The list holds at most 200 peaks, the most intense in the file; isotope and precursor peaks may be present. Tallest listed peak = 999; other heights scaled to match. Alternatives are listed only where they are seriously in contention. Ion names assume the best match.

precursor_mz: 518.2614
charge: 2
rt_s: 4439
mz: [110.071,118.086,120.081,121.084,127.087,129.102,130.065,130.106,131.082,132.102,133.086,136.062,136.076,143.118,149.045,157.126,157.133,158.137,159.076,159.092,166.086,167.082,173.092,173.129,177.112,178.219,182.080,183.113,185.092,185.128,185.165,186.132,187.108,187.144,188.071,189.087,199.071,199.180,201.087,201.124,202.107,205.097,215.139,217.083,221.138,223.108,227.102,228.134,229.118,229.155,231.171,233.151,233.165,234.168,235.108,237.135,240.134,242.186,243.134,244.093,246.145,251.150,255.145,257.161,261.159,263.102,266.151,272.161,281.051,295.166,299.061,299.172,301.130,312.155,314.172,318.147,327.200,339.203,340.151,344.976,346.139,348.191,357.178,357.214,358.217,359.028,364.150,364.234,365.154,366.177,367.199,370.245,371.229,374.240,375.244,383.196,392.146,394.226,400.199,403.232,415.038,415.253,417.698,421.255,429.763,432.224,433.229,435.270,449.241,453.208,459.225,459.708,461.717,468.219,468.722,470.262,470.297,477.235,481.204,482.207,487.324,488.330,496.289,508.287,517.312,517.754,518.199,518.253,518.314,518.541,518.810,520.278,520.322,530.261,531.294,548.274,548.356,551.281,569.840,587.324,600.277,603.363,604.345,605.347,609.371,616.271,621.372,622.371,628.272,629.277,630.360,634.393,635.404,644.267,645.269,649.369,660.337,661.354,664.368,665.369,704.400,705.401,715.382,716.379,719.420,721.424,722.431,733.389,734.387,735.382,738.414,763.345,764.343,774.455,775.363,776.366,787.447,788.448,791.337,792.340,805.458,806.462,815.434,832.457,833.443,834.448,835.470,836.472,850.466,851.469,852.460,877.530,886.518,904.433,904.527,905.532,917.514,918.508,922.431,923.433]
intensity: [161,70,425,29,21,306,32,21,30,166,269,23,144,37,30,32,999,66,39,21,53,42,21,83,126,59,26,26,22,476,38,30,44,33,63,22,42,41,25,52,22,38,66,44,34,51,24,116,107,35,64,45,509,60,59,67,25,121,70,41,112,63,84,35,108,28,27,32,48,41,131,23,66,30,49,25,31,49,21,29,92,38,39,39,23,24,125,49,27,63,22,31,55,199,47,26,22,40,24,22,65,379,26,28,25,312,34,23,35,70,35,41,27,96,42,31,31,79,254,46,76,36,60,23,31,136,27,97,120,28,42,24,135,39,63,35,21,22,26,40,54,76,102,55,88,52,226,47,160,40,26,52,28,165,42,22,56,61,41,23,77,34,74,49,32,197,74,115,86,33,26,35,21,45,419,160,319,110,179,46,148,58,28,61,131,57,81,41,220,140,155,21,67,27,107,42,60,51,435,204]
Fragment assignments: y1 +L 132.102, y2 +Y 295.166, y3 +H 432.224, y4 +V 531.294, y4++ 266.151, y5 +E 660.337, y6 +D 775.363, y7 +F 922.431, y7++ 461.717, b2 +IF 261.159, a2 233.165, a3 348.191, internal-EVH 366.177, internal-FDE 392.146, internal-VHY 400.199, internal-DEVH 481.204, imm H 110.071, imm F 120.081, imm Y 136.076, imm F M+1 121.084, a2 M+1 234.168, y3 M+1 433.229, internal-DEVH M+1 482.207, y6 M+1 776.366, y7 M+1 923.433
Best candidate: IFDEVHYL, probability 65%; IFDEVHYI, probability 35%
Probable second peptide in the scan: ALESFLKQV, charge 2, m/z 517.80; its peaks: y1 118.086, b2 185.128, y2 246.145, b3 314.172, y3 374.240, y4 487.324, b5 548.274, y5 634.393, b6 661.354, y6 721.424, y7 850.466, b8 917.514

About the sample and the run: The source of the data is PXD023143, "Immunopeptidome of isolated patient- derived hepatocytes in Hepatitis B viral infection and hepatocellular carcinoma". The sample was taken from Homo sapiens. Experimental condition: extract: HLA-I bound peptides (immunoprecipitation). Undigested sample; no protease applied. Fragment spectra were generated by HCD and measured on Orbitrap Fusion Lumos.